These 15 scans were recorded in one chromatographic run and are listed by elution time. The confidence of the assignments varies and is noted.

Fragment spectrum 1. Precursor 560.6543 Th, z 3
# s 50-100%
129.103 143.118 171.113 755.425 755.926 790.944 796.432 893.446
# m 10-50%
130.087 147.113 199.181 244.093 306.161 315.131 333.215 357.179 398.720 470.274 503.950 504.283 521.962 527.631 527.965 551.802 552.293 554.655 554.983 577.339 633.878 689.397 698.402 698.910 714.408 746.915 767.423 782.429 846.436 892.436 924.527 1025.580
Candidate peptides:
1. VANELKTKPTQHSVK - 0.99
Peak identities: y(1)-H2O = 129.103, y(1)-NH3 = 130.087, a(2) = 143.118, y(1) = 147.113, b(2) = 171.113, internal-NE = 244.093, internal-ANE = 315.131, y(3) = 333.215, internal-NEL = 357.179, y(7)²⁺ = 398.720, y(4) = 470.274, y(13)³⁺ = 503.950, y(9)-H2O²⁺ = 504.283, y(14)³⁺ = 527.631, y(14)³⁺ 13C = 527.965, parent-H2O³⁺ = 554.655, parent-NH3³⁺ = 554.983, y(10)²⁺ = 577.339, y(11)²⁺ = 633.878, y(12)-H2O²⁺ = 689.397, y(12)²⁺ = 698.402, y(12)²⁺ 13C = 698.910, y(13)-NH3²⁺ = 746.915, y(13)²⁺ = 755.425, y(13)²⁺ 13C = 755.926, b(14)²⁺ = 767.423, y(14)-NH3²⁺ = 782.429, y(14)²⁺ = 790.944, y(7) = 796.432, y(8) = 924.527, y(9) = 1025.580

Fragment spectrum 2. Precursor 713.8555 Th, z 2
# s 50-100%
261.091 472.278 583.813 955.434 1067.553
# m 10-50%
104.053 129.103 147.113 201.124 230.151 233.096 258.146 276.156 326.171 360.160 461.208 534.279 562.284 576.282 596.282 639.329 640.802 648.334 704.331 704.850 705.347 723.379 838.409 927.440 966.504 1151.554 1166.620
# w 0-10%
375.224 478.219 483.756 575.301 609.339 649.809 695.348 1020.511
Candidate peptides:
1. MEVTKDNHPVEK - 0.99
Peak identities: imm M = 104.053, y(1)-H2O = 129.103, y(1) = 147.113, internal-VT = 201.124, internal-TK = 230.151, a(2) = 233.096, y(2)-H2O = 258.146, b(2) = 261.091, y(2) = 276.156, internal-PVE = 326.171, b(3) = 360.160, y(3) = 375.224, b(4) = 461.208, y(4) = 472.278, b(8)²⁺ = 478.219, y(8)²⁺ = 483.756, y(9)²⁺ = 534.279, y(10)-NH3²⁺ = 575.301, b(10)²⁺ = 576.282, y(10)²⁺ = 583.813, y(5) = 609.339, y(11)-H2O²⁺ = 639.329, b(11)²⁺ = 640.802, y(11)²⁺ = 648.334, b(6) = 704.331, parent-H2O²⁺ = 704.850, parent-NH3²⁺ = 705.347, y(6) = 723.379, y(7) = 838.409, a(8) = 927.440, b(8) = 955.434, y(8) = 966.504, y(9) = 1067.553, b(10) = 1151.554, y(10) = 1166.620

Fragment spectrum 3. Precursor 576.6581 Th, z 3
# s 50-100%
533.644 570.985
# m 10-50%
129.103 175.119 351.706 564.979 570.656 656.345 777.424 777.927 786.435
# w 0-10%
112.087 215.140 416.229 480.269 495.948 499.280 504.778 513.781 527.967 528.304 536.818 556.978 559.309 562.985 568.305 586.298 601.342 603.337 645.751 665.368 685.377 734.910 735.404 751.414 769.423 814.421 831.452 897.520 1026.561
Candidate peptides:
1. ELRQELKEVSGQRR - 0.99
Peak identities: imm R-NH3 = 112.087, y(1) = 175.119, a(2) = 215.140, y(6)²⁺ = 351.706, y(7)²⁺ = 416.229, y(8)²⁺ = 480.269, y(12)³⁺ = 495.948, y(4)-NH3 = 499.280, b(8)-H2O²⁺ = 504.778, b(8)²⁺ = 513.781, y(9)-NH3²⁺ = 528.304, y(13)³⁺ = 533.644, y(9)²⁺ = 536.818, parent-H2O³⁺ = 570.656, parent-NH3³⁺ = 570.985, y(5)-NH3 = 586.298, y(10)²⁺ = 601.342, y(5) = 603.337, b(5) = 656.345, y(11)²⁺ = 665.368, y(6)-NH3 = 685.377, y(12)-NH3²⁺ = 734.910, b(6)-H2O = 751.414, b(6) = 769.423, b(13)²⁺ = 777.424, b(13)²⁺ 13C = 777.927, y(7)-NH3 = 814.421, y(7) = 831.452, b(7) = 897.520, b(8) = 1026.561

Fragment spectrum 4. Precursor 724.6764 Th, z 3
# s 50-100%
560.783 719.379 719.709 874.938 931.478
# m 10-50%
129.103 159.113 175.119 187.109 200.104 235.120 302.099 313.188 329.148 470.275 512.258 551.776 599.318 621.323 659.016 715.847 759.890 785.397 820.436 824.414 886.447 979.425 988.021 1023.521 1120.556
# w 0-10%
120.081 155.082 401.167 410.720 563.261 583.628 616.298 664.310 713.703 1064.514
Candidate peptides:
1. SVDGEVVSSTFDEPPENHVK - 0.60
Peak identities: imm F = 120.081, y(1)-H2O = 129.103, a(2) = 159.113, b(2) = 187.109, y(7)²⁺ = 410.720, y(7) = 820.436, y(8)-H2O = 931.478, y(9) = 1064.514

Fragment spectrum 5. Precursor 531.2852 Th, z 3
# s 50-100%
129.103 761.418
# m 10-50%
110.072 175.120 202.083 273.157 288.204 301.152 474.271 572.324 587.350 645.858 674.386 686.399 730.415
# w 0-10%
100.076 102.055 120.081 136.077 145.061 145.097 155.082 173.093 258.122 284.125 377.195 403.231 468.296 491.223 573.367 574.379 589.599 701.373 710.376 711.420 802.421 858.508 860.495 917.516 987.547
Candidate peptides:
1. ATEFGVEKDEVLVR - 0.99
Peak identities: imm E = 102.055, imm F = 120.081, a(2) = 145.097, b(2)-H2O = 155.082, b(2) = 173.093, y(1) = 175.120, b(3)-H2O = 284.125, y(10)²⁺ = 572.324, y(11)²⁺ = 645.858, y(12)-H2O²⁺ = 701.373, y(12)²⁺ = 710.376, y(6) = 730.415, y(7) = 858.508, y(8) = 987.547

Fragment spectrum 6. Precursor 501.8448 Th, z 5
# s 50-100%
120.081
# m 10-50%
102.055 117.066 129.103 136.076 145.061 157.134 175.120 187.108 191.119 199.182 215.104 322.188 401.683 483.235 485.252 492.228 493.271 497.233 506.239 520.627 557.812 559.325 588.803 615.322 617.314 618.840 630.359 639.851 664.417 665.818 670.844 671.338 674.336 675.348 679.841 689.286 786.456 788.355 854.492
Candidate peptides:
1. EEGGRHTPFFNGYRPQFYFR - 0.90
Peak identities: a(1) = 102.055, imm F = 120.081, imm Y = 136.076, y(1) = 175.120, y(2) = 322.188, internal-HTPF = 483.235, y(3) = 485.252, b(9)-H2O²⁺ = 497.233, b(9)²⁺ = 506.239, y(8)²⁺ = 588.803, y(9)²⁺ = 617.314, y(10)-NH3²⁺ = 665.818, y(10)²⁺ = 674.336

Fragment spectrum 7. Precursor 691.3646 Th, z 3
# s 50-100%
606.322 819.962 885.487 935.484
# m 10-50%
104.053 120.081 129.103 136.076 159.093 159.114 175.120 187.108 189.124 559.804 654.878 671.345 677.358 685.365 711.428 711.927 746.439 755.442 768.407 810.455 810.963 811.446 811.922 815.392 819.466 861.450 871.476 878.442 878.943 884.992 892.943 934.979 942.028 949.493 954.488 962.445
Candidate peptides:
1. SVLFREETRWPGYYIR - 0.90
Peak identities: imm F = 120.081, imm Y = 136.076, imm W = 159.093, a(2) = 159.114, y(1) = 175.120, b(2) = 187.108, b(9)²⁺ = 559.804, y(9)²⁺ = 606.322, parent-H2O³⁺ = 685.365, y(6) = 768.407, b(7) = 861.450, y(13)-NH3²⁺ = 878.442, y(13)-NH3²⁺ 13C = 878.943, b(14)²⁺ = 892.943, y(14)-NH3²⁺ = 934.979, y(14)-NH3²⁺ 13C = 935.484, b(15)²⁺ = 949.493, y(7) = 954.488

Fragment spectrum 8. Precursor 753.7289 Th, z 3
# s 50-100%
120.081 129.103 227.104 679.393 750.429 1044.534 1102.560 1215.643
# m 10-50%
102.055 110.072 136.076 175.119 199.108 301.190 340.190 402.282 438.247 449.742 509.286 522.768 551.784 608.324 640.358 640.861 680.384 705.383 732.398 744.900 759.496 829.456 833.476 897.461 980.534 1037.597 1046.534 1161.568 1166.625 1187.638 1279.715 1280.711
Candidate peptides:
1. LRPVDFTSEGIFM[Oxidation]AGLAHGPK - 0.90
Peak identities: imm E = 102.055, imm H = 110.072, imm F = 120.081, y(1)-H2O = 129.103, b(3)-H2O²⁺ = 175.119, y(3) = 301.190, y(4) = 438.247, b(8)-H2O²⁺ = 449.742, y(5) = 509.286, y(10)²⁺ = 522.768, b(10)²⁺ = 551.784, b(11)²⁺ = 608.324, y(7) = 679.393, parent-CH4SO³⁺ = 732.398, y(8) = 750.429, b(7) = 829.456, y(9) = 897.461, y(10)-CH4SO = 980.534, y(10) = 1044.534, b(10) = 1102.560, b(11) = 1215.643

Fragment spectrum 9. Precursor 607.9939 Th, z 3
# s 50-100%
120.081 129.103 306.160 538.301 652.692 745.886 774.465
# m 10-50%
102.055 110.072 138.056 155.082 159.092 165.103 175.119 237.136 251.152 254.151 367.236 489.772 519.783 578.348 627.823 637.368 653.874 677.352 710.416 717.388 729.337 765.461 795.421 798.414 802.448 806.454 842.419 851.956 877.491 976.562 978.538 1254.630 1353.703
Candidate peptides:
1. AM[Oxidation]GLAGTEVVAEVFAGKR - 0.90
Peak identities: imm E = 102.055, imm F = 120.081, b(2)-CH4SO = 155.082, y(1) = 175.119, y(5) = 578.348, y(14)²⁺ = 717.388, y(16)²⁺ = 802.448, y(7) = 806.454, y(8) = 877.491, y(9) = 976.562

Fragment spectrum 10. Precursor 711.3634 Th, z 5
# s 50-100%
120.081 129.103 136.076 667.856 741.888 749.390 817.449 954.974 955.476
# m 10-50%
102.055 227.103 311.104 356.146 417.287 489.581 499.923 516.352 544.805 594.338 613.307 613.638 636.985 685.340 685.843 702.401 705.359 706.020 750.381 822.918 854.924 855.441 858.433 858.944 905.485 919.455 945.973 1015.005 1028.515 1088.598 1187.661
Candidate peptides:
1. GFKEILEGKHDDLPEEAFYM[Oxidation]VGTIDDAVAKAK - 0.90
Peak identities: imm E = 102.055, imm F = 120.081, y(1)-H2O = 129.103, imm Y = 136.076, internal-PE = 227.103, internal-PEE = 356.146, y(4) = 417.287, y(14)³⁺ = 499.923, y(5) = 516.352, y(11)²⁺ = 544.805, y(12)²⁺ = 594.338, b(16)³⁺ = 613.307, b(16)³⁺ 13C = 613.638, b(17)³⁺ = 636.985, y(13)²⁺ = 667.856, b(12)²⁺ = 685.340, b(12)²⁺ 13C = 685.843, y(7) = 702.401, b(13)²⁺ = 741.888, y(14)²⁺ = 749.390, b(7) = 817.449, y(15)²⁺ = 822.918, b(15)²⁺ = 854.924, y(16)²⁺ = 858.433, b(16)²⁺ = 919.455, b(17)-H2O²⁺ = 945.973, b(17)²⁺ = 954.974, b(17)²⁺ 13C = 955.476, b(18)²⁺ = 1028.515, y(11) = 1088.598, y(12) = 1187.661

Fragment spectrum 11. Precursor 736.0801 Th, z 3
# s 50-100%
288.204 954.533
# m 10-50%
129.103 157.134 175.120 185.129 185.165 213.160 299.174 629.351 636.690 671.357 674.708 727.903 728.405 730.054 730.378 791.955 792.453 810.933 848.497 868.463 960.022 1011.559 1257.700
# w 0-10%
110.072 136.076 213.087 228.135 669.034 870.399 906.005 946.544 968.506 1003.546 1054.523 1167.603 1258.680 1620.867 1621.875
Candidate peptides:
1. ALNPDLKIIAPWREWDIR - 0.99
Peak identities: a(2) = 157.134, y(1) = 175.120, b(2) = 185.129, internal-PD = 213.087, internal-LN = 228.135, y(2) = 288.204, b(3) = 299.174, y(15)³⁺ = 636.690, y(10)²⁺ = 671.357, y(16)³⁺ = 674.708, y(11)²⁺ = 727.903, y(11)²⁺ 13C = 728.405, y(12)²⁺ = 791.955, y(12)²⁺ 13C = 792.453, y(13)²⁺ = 848.497, internal-PWREWD = 870.399, y(14)²⁺ = 906.005, y(15)²⁺ = 954.533, b(16)²⁺ = 960.022, y(16)²⁺ = 1011.559

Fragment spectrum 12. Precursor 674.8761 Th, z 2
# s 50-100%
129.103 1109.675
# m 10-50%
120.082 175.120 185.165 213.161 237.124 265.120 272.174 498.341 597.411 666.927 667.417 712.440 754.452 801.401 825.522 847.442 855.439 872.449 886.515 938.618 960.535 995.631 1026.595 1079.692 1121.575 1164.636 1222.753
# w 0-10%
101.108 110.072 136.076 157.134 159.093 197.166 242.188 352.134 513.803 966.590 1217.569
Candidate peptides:
1. IAGFLSQASWIR - 0.90
Peak identities: imm F = 120.082, a(2) = 157.134, imm W = 159.093, y(1) = 175.120, y(7) = 847.442, y(8) = 960.535, y(10) = 1164.636

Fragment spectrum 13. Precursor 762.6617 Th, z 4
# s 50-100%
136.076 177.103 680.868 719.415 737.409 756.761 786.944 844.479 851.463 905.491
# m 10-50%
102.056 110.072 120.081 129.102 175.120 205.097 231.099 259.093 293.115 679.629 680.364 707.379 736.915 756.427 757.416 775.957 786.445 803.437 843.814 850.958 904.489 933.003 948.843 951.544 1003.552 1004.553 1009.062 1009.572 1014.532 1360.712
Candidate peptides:
1. GFEGQYVHLDLTHLGEALVAERLPQVR - 0.90
Peak identities: imm E = 102.056, imm H = 110.072, imm F = 120.081, imm Y = 136.076, y(1) = 175.120, a(2) = 177.103, b(2) = 205.097, y(13)²⁺ = 719.415, y(20)³⁺ = 756.427, y(20)³⁺ 13C = 756.761, y(14)²⁺ = 775.957, y(22)³⁺ = 843.814, y(15)²⁺ = 844.479, y(24)³⁺ = 905.491, y(17)²⁺ = 951.544, y(18)²⁺ = 1009.062, y(18)²⁺ 13C = 1009.572

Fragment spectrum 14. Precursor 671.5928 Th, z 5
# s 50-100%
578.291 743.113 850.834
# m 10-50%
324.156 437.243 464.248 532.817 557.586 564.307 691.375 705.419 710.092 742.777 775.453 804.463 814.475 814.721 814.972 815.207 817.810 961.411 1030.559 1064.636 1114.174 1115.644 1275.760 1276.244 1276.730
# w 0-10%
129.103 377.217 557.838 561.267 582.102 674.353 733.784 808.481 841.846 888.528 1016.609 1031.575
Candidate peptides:
1. VPLDQIREDLIEKVVRPIIPPELLNSTTR - 0.90
Peak identities: internal-PPE = 324.156, y(3) = 377.217, internal-IPPE = 437.243, y(4) = 464.248, y(5)-NH3 = 561.267, y(10)²⁺ = 564.307, y(5) = 578.291, y(6)-NH3 = 674.353, y(6) = 691.375, b(18)³⁺ = 705.419, b(19)³⁺ = 743.113, y(7) = 804.463, b(22)³⁺ = 850.834, b(23)³⁺ = 888.528, y(9) = 1030.559, b(19)²⁺ = 1114.174, b(22)²⁺ = 1275.760

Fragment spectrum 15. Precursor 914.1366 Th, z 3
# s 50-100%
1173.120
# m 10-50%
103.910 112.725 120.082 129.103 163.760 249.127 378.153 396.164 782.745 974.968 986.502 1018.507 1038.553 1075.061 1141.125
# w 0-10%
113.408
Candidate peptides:
1. FTM[Oxidation]PVLEELGFSPERIIM[Oxidation]SLENR - 0.60
Peak identities: imm F = 120.082, b(2) = 249.127, b(3)-H2O = 378.153, b(3) = 396.164, y(17)²⁺ = 1018.507, y(18)²⁺ = 1075.061, y(20)-CH4SO²⁺ = 1141.125, y(20)²⁺ = 1173.120

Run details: Taxon: Desulfofundulus sp. TPOSR. Experimental condition: strain: TPOSR (DSM 110707); genome: GCF_011393055.1; material: cells; treatment: lactate (20 mM) as electron donor; time: mid-exponential phase. Protease used: trypsin. The instrument in this experiment was Orbitrap Exploris 480; ions were fragmented by HCD.